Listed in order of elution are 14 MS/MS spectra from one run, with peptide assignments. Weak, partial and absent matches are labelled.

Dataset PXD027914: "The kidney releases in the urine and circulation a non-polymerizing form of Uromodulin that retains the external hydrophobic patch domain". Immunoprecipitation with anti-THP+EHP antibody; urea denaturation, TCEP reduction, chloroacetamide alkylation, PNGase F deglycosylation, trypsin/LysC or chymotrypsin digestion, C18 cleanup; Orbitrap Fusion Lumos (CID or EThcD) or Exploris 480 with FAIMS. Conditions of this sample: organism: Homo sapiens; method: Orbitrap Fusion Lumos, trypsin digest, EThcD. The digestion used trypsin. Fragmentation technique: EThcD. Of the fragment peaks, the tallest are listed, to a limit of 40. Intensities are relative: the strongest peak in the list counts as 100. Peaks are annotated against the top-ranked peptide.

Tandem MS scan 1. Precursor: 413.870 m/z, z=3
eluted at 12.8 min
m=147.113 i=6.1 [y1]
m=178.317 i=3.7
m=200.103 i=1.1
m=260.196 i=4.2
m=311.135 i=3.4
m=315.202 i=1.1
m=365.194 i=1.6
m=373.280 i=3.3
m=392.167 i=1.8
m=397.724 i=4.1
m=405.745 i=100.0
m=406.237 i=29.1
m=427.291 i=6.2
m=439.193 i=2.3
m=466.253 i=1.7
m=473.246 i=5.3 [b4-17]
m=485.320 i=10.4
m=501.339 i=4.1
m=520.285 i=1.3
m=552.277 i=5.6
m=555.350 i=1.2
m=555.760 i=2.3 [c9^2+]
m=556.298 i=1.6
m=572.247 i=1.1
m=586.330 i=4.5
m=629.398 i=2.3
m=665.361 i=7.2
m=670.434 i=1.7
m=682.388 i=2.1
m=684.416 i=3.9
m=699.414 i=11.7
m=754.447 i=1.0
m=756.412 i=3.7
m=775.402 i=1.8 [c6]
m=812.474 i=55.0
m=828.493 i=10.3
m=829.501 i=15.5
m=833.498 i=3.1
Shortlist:
#1 RIYGHMDYGK 0.60

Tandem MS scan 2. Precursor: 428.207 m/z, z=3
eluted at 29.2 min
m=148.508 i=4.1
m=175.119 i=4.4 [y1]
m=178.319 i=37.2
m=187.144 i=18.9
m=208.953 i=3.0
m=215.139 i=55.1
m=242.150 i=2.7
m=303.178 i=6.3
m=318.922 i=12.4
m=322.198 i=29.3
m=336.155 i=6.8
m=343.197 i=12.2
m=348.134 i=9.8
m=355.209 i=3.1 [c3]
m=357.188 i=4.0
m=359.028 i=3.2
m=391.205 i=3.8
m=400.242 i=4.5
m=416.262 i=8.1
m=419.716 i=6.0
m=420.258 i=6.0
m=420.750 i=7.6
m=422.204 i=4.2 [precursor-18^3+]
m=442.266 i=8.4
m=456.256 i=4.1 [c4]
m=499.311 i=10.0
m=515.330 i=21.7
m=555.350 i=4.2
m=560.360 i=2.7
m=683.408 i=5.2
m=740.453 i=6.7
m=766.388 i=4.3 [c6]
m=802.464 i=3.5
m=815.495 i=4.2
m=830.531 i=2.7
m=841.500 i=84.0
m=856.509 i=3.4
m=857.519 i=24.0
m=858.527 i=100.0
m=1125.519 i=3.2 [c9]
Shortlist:
#1 SLHTFYETER 0.90

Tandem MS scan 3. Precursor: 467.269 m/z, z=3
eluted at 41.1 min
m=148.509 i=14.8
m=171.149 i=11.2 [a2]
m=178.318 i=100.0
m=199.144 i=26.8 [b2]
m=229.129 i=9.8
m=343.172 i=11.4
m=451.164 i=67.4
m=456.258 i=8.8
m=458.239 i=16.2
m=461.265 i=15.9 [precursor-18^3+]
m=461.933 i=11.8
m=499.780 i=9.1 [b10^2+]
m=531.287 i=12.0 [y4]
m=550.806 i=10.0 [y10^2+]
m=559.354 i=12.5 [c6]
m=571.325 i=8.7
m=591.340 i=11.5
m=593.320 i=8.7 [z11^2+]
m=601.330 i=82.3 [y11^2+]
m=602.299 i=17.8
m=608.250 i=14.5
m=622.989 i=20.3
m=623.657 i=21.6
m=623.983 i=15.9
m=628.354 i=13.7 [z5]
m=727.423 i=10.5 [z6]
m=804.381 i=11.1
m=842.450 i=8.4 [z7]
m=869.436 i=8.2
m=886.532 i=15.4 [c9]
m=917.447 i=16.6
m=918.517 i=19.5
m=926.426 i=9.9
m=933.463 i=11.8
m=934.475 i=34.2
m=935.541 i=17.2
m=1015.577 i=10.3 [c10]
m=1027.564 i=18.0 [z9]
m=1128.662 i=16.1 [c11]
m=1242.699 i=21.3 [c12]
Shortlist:
#1 VVTGKGDVLELNR 0.99

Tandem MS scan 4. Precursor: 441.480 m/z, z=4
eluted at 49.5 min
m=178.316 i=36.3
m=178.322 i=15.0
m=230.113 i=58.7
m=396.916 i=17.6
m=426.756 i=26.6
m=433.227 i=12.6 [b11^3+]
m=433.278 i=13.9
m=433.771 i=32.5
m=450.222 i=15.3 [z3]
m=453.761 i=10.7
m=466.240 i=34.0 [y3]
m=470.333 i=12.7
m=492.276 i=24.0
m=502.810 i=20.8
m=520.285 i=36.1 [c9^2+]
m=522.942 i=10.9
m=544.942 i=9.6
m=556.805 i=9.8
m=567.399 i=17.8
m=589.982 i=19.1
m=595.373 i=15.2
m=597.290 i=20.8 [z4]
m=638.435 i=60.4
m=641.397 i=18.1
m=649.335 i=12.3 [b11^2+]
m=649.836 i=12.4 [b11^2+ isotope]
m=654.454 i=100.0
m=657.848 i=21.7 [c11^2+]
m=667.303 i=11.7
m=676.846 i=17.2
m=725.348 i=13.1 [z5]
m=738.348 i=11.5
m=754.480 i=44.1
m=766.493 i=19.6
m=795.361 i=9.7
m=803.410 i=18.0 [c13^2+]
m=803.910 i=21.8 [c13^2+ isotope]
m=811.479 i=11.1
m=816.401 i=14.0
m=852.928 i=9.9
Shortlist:
#1 TRDATLHLNQFYQR 0.90

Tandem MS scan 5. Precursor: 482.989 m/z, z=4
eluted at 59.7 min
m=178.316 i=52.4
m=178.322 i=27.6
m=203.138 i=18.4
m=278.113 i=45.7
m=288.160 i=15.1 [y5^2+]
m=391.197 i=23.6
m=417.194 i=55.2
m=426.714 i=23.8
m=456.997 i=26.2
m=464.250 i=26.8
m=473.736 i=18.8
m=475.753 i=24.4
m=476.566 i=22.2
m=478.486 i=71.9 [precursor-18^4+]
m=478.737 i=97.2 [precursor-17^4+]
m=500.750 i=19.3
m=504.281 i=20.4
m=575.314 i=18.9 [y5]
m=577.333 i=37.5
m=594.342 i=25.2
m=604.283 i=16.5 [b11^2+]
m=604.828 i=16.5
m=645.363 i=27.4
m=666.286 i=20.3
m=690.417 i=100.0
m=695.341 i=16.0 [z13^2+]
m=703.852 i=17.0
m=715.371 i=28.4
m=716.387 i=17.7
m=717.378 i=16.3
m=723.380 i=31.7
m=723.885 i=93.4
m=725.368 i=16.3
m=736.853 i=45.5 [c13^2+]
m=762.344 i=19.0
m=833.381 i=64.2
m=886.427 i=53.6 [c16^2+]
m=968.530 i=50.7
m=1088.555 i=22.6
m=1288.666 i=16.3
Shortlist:
#1 HKEESPEELAGFTEAVR 0.90

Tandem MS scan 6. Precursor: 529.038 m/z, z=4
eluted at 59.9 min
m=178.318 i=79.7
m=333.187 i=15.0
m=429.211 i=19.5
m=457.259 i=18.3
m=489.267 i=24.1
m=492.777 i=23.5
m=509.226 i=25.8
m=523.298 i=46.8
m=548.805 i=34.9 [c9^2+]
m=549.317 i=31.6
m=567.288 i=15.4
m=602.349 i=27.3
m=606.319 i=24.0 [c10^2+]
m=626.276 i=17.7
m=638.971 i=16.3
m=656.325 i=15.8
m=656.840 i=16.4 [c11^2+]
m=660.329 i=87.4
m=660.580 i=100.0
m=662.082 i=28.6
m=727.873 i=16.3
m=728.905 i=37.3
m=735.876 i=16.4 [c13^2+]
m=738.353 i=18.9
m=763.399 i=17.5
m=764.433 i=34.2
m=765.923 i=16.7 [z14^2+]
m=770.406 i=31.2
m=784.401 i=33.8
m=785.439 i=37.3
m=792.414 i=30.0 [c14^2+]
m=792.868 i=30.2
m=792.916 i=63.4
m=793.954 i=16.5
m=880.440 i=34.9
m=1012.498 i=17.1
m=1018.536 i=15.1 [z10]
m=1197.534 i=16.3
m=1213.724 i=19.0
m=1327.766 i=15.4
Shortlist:
#1 C(cam)GIVHRLDKDTTGLMVVAK 0.90

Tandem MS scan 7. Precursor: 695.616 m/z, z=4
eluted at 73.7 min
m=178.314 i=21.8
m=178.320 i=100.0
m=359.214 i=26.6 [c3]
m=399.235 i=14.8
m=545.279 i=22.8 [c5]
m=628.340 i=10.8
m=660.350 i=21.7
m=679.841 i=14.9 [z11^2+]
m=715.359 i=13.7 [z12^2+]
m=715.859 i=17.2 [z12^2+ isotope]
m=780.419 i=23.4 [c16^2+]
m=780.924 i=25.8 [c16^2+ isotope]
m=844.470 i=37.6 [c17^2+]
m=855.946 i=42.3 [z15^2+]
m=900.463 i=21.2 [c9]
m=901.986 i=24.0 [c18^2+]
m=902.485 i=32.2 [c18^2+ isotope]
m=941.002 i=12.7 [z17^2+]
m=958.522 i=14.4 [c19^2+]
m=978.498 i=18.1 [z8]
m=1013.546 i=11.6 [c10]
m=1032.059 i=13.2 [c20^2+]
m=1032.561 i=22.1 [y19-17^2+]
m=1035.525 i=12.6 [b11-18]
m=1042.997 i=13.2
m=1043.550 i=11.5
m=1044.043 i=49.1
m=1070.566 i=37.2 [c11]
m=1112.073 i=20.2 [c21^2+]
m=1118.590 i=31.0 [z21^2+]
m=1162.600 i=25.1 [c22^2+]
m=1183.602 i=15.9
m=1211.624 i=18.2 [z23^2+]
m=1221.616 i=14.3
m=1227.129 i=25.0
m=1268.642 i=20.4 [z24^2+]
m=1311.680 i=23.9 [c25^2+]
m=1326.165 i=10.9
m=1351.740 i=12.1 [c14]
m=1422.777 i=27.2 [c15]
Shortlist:
#1 RANGENGALLGAPIAHKDLFC(cam)TQGIR 0.98

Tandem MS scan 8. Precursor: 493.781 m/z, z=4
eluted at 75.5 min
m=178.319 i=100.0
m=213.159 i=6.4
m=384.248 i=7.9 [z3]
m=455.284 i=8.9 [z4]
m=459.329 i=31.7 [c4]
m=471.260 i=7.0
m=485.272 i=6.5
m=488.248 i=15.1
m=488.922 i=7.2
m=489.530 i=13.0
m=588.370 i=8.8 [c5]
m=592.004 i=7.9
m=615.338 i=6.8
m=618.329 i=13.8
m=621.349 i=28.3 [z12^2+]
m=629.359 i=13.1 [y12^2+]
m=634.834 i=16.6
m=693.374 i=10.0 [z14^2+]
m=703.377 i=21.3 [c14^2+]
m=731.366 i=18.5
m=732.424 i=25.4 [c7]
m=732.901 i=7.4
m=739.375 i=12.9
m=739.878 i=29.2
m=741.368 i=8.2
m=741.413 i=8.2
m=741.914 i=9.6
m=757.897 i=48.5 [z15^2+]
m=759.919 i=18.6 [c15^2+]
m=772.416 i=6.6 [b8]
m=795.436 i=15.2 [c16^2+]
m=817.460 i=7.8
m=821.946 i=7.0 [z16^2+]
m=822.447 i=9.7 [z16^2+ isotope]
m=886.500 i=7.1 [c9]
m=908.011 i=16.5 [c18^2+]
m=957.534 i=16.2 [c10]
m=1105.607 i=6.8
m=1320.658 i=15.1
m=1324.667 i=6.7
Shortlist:
#1 ISIKESGGPAFFPGLAKPR 0.99

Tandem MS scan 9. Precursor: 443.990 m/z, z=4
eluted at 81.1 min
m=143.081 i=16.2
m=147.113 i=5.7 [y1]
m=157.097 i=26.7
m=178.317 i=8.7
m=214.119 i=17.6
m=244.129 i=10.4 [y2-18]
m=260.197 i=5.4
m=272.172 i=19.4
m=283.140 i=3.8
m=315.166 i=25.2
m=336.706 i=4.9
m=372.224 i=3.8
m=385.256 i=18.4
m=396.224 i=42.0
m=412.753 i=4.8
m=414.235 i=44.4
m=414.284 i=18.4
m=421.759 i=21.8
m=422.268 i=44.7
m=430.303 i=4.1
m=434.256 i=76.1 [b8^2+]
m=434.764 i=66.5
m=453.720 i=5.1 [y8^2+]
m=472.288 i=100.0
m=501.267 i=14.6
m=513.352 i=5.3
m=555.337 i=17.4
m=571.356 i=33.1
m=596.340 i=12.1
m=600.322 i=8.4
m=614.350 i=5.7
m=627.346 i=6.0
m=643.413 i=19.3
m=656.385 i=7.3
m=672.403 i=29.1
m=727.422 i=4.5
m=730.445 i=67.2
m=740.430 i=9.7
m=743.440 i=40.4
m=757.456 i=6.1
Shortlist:
#1 VHLLAAYVYSLSHGDK 0.60

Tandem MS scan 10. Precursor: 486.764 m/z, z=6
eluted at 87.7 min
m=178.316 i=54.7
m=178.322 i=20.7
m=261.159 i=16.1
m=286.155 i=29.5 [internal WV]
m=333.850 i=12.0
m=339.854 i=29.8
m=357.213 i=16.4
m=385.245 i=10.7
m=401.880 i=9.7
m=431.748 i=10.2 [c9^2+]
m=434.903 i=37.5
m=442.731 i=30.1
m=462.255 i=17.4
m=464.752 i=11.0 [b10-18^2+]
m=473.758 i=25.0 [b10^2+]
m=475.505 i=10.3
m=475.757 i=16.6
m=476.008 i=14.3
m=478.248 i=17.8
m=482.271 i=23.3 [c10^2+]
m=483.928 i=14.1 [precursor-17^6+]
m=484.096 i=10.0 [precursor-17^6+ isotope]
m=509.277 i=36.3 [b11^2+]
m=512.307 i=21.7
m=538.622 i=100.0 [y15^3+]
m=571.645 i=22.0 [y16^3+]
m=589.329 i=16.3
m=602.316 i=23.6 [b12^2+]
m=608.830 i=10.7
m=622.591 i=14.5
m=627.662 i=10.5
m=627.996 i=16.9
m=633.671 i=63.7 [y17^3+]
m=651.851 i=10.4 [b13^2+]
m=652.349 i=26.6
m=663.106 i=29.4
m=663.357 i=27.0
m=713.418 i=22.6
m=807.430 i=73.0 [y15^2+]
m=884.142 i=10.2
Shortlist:
#1 IAHPLAGANTAWVPSPTAAALHALHYHK 0.60

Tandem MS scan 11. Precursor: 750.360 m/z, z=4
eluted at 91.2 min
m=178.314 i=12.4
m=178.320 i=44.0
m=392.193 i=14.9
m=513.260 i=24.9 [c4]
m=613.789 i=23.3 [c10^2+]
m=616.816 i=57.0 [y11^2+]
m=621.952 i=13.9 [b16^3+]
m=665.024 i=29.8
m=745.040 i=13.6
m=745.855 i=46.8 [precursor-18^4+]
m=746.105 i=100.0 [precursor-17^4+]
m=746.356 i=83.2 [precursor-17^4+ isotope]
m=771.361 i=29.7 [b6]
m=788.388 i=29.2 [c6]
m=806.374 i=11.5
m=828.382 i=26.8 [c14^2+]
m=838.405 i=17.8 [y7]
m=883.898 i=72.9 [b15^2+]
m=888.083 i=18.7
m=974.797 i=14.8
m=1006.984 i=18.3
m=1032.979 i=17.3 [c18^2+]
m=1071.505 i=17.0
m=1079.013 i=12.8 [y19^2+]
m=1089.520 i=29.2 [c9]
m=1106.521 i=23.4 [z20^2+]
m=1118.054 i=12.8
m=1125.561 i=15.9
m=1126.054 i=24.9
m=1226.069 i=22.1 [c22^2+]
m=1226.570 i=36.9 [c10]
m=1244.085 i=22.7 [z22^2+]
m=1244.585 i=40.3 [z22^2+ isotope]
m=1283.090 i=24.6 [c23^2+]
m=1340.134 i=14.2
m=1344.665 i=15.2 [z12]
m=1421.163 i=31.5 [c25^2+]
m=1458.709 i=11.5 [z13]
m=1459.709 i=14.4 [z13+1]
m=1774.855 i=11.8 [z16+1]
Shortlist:
#1 MNLHQFAETHDVTNQPPSLDGTNLYR 0.99

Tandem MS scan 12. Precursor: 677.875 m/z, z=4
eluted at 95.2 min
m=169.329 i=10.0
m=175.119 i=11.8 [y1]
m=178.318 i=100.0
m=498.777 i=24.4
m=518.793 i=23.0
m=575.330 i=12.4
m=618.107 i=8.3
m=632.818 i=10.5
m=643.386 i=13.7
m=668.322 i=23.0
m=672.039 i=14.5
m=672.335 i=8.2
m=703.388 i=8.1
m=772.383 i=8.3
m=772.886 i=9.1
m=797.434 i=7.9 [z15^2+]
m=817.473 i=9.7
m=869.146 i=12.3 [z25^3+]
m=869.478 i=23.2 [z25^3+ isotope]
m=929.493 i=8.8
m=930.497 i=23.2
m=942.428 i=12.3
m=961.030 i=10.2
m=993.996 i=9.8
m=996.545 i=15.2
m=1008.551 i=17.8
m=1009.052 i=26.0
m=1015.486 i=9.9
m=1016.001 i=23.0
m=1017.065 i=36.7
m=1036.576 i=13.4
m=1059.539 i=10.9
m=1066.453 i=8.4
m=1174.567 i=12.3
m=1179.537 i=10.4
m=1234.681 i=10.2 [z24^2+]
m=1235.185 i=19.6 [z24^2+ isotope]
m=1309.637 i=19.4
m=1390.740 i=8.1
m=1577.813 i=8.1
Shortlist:
#1 SHLVVLGNAAHSLHPIAGQGFNLSLR 0.60

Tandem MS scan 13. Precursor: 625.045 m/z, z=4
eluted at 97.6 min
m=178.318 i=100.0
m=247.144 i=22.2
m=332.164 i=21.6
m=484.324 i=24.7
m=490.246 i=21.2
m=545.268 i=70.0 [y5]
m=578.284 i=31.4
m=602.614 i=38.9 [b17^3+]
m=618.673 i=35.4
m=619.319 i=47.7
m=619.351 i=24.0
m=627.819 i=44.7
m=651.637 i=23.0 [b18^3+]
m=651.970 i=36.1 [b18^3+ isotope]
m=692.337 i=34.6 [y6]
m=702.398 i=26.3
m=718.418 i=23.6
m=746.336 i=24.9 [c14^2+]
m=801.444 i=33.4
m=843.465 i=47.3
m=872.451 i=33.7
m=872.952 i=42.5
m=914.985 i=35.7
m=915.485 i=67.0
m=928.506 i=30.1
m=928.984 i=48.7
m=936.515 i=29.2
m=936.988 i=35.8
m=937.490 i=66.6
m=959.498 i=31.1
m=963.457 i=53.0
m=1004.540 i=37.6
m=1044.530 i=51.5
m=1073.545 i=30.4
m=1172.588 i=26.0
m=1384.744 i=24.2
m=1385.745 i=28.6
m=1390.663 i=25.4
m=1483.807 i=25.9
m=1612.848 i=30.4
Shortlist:
#1 GSRPFHDASFAEGDAFLFGPESR 0.60

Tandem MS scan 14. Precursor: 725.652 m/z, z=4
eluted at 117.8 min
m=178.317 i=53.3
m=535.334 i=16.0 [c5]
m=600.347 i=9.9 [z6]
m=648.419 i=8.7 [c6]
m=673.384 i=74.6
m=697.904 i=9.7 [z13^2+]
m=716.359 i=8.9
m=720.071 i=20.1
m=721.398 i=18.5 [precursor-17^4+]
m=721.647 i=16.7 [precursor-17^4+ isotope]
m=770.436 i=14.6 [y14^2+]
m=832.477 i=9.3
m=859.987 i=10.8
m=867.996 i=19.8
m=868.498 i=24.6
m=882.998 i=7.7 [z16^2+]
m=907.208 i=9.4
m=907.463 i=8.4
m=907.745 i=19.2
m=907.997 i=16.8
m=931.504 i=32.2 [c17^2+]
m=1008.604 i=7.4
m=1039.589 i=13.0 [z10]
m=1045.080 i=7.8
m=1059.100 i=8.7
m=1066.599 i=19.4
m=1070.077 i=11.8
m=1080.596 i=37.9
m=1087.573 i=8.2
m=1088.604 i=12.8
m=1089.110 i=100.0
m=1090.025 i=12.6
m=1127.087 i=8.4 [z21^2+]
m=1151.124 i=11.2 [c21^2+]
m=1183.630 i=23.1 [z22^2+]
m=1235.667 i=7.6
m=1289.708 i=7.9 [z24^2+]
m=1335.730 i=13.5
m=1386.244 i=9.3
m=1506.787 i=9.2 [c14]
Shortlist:
#1 APHVLLDTTNGQIEIELDPVKAPISTK 0.90